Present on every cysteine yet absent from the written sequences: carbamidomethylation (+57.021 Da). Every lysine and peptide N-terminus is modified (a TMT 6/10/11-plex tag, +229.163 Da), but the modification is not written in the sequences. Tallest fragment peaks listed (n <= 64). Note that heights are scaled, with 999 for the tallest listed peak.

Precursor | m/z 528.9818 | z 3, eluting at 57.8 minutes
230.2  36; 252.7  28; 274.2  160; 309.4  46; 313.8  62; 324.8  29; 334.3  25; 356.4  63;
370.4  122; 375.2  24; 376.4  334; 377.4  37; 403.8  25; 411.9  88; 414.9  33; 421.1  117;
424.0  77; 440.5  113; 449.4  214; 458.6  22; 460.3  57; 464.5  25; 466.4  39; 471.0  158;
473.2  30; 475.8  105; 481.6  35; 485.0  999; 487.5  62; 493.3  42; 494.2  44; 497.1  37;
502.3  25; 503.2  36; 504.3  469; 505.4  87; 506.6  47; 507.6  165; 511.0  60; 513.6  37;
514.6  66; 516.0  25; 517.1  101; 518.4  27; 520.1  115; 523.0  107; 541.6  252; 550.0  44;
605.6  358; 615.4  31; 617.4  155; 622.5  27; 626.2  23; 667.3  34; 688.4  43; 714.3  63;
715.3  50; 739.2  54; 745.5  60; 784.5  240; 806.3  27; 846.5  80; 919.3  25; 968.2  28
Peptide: VHCITGALQK
Posterior probability: 99%
Modifications: only the fixed ones
Chemical formula: C64[13C]8H123N17[15N]2O18S
Error: +0.8 ppm
Explained intensity: 61%
Cleavages seen: 8 of 9
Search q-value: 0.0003
Fragment annotation:
y1 376.4
y2 504.3
y3 617.4
y4 688.4
y5 745.5
y6 846.5
b2 466.4
b3 626.2
b4 2+ 370.4
b5 2+ 421.1
b6 2+ 449.4
b7 2+ 485.0
b8 2+ 541.6
b9 2+ 605.6
b5-H2O 2+ 411.9
b6-H2O 2+ 440.5
b7-H2O 2+ 475.8
parent-H2O 3+ 523.0
y1 isotope 377.4
y2 isotope 505.4

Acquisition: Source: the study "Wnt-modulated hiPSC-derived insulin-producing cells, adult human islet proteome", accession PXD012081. The sample material stems from Homo sapiens. The peptides result from digestion with trypsin. Which instrument and fragmentation? Orbitrap Fusion and CID. The fragment scans are low resolution (about ±0.5 m/z).